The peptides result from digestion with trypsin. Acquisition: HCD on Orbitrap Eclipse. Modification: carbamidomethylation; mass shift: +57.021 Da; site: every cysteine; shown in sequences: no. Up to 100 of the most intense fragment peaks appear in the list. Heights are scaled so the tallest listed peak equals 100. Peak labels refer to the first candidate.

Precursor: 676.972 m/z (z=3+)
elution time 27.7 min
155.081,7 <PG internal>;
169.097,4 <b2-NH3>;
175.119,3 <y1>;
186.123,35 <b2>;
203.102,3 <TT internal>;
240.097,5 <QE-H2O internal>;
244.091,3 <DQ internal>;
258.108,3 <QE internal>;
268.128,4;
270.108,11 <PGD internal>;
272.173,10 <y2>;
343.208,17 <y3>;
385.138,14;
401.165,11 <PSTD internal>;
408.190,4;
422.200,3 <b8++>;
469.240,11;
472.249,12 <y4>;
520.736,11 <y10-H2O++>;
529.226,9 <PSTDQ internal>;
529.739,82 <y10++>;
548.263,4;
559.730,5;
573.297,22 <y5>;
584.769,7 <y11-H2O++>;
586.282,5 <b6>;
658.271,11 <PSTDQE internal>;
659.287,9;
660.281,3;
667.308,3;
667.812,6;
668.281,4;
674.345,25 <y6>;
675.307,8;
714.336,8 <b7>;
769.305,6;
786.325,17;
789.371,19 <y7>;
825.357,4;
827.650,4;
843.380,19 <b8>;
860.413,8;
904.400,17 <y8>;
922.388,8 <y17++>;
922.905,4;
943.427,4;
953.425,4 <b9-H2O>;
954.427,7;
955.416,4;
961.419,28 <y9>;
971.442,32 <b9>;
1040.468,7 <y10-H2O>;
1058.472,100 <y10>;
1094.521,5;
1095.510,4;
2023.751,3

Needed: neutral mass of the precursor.
It comes to 2027.894 Da, via (m/z − 1.00728) × 3.

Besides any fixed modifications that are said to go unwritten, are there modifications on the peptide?
None.

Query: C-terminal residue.
Arginine [R].

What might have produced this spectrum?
{"GKPSTDQEQPGDDTTEAPR": 0.99}